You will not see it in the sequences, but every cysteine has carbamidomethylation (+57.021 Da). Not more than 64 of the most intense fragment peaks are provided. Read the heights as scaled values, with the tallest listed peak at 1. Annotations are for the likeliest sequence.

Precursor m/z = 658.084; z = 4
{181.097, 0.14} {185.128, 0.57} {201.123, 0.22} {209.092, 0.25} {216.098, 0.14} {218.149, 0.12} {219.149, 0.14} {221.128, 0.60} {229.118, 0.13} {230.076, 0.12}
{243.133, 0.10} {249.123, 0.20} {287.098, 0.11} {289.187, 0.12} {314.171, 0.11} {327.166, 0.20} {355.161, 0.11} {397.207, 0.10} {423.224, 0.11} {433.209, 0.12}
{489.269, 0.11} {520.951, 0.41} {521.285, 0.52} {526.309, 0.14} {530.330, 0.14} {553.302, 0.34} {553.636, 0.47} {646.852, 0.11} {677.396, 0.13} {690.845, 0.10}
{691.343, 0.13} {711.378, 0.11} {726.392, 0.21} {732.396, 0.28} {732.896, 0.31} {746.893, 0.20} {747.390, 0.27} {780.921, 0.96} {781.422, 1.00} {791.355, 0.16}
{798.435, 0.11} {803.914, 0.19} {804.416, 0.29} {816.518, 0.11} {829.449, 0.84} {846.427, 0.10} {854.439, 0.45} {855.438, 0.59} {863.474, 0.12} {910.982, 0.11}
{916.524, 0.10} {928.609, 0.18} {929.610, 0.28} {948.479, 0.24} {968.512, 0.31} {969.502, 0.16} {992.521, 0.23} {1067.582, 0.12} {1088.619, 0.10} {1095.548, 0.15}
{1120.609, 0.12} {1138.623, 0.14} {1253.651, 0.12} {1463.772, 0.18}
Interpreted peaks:
- 218.15: y2
- 289.19: y3
- 530.33: y5
- 677.40: y6
- 863.47: y7
- 992.52: y8
- 1120.61: y9
- 646.85: y11^2
- 711.38: y12^2
- 746.89: y13^2
- 803.91: y14^2
- 854.44: y15^2
- 910.98: y16^2
- 249.12: b2
- 201.12: y2-17
- 433.21: b4-18
- 791.36: b7-18
- 221.13: a2
- 747.39: y13^2 13C
- 804.42: y14^2 13C
Sequences that fit:
  TFTTQETITNAETAKEWFLQAAK: very high
PTMs: none
Formula: C118H181N29O39
Theoretical neutral mass: 2628.3071 Da
Backbone bonds with an ion: 14 of 22
Source protein: Glucose-6-phosphate isomerase (GPI, P06744)
Protein positions: 212-234
Protein's organism: Homo sapiens

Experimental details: The analysed material came from Homo sapiens. Recorded for this sample: material: frontal cortex; clinical group: normal. Digestion was done with trypsin. Data were collected with HCD fragmentation on Q Exactive HF.